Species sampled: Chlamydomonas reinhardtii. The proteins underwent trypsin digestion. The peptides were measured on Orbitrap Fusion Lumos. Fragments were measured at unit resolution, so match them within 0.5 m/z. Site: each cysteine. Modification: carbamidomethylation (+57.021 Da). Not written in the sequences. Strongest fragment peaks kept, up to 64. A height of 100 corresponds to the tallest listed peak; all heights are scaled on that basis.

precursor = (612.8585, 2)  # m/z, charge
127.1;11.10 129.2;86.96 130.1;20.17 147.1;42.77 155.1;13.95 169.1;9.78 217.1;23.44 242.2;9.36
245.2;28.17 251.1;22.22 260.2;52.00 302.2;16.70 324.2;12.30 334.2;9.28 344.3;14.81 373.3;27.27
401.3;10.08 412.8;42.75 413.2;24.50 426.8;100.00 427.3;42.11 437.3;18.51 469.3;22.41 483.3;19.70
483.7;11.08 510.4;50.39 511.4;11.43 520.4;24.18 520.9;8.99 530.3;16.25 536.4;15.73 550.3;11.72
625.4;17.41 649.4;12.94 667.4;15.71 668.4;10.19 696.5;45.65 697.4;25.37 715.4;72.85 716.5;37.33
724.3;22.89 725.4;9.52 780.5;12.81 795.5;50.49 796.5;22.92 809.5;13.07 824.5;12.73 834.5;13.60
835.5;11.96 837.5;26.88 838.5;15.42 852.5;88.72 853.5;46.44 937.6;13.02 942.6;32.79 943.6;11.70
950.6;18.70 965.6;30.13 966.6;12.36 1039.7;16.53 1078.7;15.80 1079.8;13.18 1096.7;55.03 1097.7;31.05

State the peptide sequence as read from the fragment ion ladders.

The precursor ion at m/z 612.8585 carries charge 2+, so its neutral mass is 1223.702 Da.

The y ions, taken from the C-terminus, build up from water plus a proton (19.018):
y1 147.1: +128.1 = K/Q
y2 260.2: +113.1 = L/I
y3 373.3: +113.1 = L/I
y4 510.4: +137.1 = H
y5 625.4: +115.0 = D
y6 696.5: +71.1 = A
y7 795.5: +99.0 = V
y8 942.6: +147.1 = F
y9 1039.7: +97.1 = P
y10 1096.7: +57.0 = G
What is left from the last y ion to MH+: 128.0 = K/Q

b series, read from the N-terminus, beginning at a proton (1.007):
b 715.4: +714.4 = a gap, not read here
b 852.5: +137.1 = H
b 965.6: +113.1 = L/I
b 1078.7: +113.1 = L/I
The last b ion falls 128.0 short of MH+ minus water, which corresponds to K/Q

Match: KGPFVADHLLK, calculated mass 1223.703 Da. Note that the steps do not separate L from I or K from Q.

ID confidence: 99%
Labelled peaks: [(129.2, "y1-H2O"), (147.1, "y1"), (169.1, "b2-NH3"), (242.2, "y2-H2O"), (260.2, "y2"), (373.3, "y3"), (413.2, "b4-NH3"), (426.8, "b8 2+"), (510.4, "y4"), (520.4, "y9 2+"), (625.4, "y5"), (696.5, "y6"), (715.4, "b7"), (716.5, "b7 13C"), (795.5, "y7"), (796.5, "y7 13C"), (834.5, "b8-H2O"), (852.5, "b8"), (853.5, "b8 13C"), (937.6, "a9"), (942.6, "y8"), (943.6, "y8 13C"), (965.6, "b9"), (966.6, "b9 13C"), (1039.7, "y9"), (1078.7, "b10"), (1079.8, "b10 13C"), (1096.7, "y10"), (1097.7, "y10 13C")]